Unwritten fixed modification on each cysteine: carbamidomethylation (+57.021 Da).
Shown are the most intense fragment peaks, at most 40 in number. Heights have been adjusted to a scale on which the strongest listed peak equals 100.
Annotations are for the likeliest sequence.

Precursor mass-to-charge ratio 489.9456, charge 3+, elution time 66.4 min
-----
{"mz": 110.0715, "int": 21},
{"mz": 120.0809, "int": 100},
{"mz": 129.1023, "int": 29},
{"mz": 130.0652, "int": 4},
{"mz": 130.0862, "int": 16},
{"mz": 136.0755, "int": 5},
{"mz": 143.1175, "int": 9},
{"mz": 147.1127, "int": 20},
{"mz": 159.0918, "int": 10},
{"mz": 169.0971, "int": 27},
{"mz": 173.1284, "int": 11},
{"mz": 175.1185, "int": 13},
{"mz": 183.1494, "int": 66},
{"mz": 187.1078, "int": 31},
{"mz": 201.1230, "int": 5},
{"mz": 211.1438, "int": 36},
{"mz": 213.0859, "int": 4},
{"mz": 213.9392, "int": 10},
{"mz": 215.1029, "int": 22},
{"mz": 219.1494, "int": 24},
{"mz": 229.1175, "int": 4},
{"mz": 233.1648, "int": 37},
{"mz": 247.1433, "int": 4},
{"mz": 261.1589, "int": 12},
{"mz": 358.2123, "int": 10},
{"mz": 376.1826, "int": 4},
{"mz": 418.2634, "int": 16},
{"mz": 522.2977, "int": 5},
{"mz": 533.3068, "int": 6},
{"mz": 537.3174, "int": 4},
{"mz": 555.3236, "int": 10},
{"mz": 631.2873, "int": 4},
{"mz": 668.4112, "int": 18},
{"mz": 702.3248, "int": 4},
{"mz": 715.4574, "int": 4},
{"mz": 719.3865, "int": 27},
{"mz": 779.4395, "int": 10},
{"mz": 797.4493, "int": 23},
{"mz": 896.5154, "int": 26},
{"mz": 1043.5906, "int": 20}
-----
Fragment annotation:
147.1127 → y1 +K
418.2634 → y4 +TGI
555.3236 → y5 +H
668.4112 → y6 +L
797.4493 → y7 +E
896.5154 → y8 +V
1043.5906 → y9 +F
522.2977 → y9++
215.1029 → b2 +VD
129.1023 → y1-H2O
130.0862 → y1-NH3
201.1230 → y4-NH3++
537.3174 → y5-H2O
779.4395 → y7-H2O
187.1078 → a2
183.1494 → int(PL-CO)
211.1438 → int(PL)
213.0859 → int(DP)
219.1494 → int(FV-CO)
229.1175 → int(VE)
233.1648 → int(LF-CO)
247.1433 → int(FV)
261.1589 → int(LF)
358.2123 → int(PLF)
110.0715 → imm H
120.0809 → imm F
Top hit: VDPLFVELHTGIK
Match probability: 0.99
Molecular formula: C69H110N16O19
Precursor mass error: +1.1 ppm
Share of listed intensity explained: 80%
Protein match: Uncharacterized protein (DPMN_011170, A0A9D4N4I6)
Species: Dreissena polymorpha
Observed mass: 1466.815 Da
Stretches of unproven order: V1-D2, P3-L4, T10-I12

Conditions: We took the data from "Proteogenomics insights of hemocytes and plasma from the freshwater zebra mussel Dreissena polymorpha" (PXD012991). The material is from Dreissena polymorpha. Proteolysis was carried out with trypsin. Instrument | Q Exactive.